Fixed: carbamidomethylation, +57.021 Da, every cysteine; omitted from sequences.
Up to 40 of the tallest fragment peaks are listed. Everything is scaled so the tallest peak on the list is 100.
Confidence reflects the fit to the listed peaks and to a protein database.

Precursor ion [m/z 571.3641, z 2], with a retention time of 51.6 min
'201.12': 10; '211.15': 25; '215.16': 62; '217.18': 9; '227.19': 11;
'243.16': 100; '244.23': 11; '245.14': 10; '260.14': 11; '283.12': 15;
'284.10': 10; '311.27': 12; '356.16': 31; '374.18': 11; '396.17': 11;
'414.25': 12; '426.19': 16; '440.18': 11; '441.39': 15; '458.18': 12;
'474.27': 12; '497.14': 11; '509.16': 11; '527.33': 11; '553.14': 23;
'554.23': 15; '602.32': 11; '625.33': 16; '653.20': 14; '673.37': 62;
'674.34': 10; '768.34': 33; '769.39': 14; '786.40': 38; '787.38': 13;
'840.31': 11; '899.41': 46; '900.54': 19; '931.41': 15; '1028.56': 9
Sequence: LELIAQTLLK
Match confidence: near certain
Molecular formula: C53H96N12O15
Theoretical neutral mass: 1140.7118 Da
Backbone bonds with an ion: 7 of 9
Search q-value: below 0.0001
Taxon: Bacillus subtilis
Peak identities: y2 260.14; y4 474.27; y5 602.32; y6 673.37; y7 786.40; y8 899.41; y9 1028.56; b2 243.16; b3 356.16; a2 215.16; y8-H2O++ or a4 441.39; y6 isotope 674.34; y7 isotope 787.38; y8 isotope 900.54

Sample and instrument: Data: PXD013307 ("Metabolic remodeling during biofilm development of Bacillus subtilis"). Sample organism: Bacillus subtilis subsp. subtilis NCIB 3610 = ATCC 6051 = DSM 10. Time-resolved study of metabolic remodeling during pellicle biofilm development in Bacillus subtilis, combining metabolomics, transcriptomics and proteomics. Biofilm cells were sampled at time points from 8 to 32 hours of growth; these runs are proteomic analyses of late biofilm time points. Conditions of this sample: strain: NCIB 3610; material: pellicle biofilm cells; time: 28 h. Digestion: trypsin. The experiment used HCD for fragmentation. Fragment m/z values are accurate only to about 0.5.